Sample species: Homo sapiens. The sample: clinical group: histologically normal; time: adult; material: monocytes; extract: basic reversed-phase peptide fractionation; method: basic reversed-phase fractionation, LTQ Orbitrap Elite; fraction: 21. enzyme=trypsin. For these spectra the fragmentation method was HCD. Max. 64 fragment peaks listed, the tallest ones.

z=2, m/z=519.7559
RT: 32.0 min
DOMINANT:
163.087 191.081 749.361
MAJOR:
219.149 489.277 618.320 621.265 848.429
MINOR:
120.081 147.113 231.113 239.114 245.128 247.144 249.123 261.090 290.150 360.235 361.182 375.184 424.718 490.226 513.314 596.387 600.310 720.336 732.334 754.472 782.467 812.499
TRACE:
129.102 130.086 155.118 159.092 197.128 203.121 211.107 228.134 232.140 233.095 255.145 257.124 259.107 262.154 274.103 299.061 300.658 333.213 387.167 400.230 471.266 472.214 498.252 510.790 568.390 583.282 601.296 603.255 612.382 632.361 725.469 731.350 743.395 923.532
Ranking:
- [Carbamyl]-FVMEEGRK (confident)
Modifications: carbamylation on the N-terminus
Molecular formula: C44H71N13O14S
Precursor error: +0.8 ppm
Intensity explained: 67%
Bonds covered: 6 of 7
Source protein: Fructose-1,6-bisphosphatase 1 (FBP1, P09467)
Protein positions: 17-24
Species: Homo sapiens
Peak labels: 749.36 (y6), 191.08 (b1), 163.09 (a1), 618.32 (y5), 848.43 (y7), 489.28 (y4), 120.08 (immonium F), 290.15 (b2), 360.24 (y3), 375.18 (y6 2+), 600.31 (y5-H2O), 261.09 (internal ME), 424.72 (y7 2+), 732.33 (y6-NH3), 147.11 (y1), 129.10 (y1-H2O), 731.35 (y6-H2O), 233.10 (internal ME-CO), 300.66 (y5-H2O 2+), 472.21 (internal EEGR), 130.09 (y1-NH3), 601.30 (y5-NH3), 262.15 (a2), 471.27 (y4-H2O)
Another precursor seems to contribute: VQSLVLGAPR, charge 2, m/z 520.32; its peaks: 228.13 (b2), 400.23 (y4), 513.31 (y5), 612.38 (y6), 725.47 (y7), 812.50 (y8)